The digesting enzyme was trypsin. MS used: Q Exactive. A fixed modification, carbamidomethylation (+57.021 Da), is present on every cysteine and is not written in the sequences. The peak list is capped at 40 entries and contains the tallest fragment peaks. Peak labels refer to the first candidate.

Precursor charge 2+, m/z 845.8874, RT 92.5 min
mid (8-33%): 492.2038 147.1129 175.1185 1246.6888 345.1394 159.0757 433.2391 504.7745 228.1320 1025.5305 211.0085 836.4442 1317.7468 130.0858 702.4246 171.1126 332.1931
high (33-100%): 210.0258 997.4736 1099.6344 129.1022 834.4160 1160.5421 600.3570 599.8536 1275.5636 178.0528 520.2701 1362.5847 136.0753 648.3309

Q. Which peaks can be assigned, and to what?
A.
129.1022  y(1)-H2O
130.0858  y(1)-NH3
136.0753  immonium Y
147.1129  y(1)
159.0757  internal GT
171.1126  b(2)
228.1320  b(3)
332.1931  y(3)
433.2391  y(4)
520.2701  y(5)
648.3309  y(6)
834.4160  y(7)
997.4736  y(8)
1160.5421  y(9)
1275.5636  y(10)
1362.5847  y(11)

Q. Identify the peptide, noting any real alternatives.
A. LGGTSDYYWQSTGQK, probability 0.99

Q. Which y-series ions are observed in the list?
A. y1, y3, y4, y5, y6, y7, y8, y9, y10 and y11.

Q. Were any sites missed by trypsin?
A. None were missed.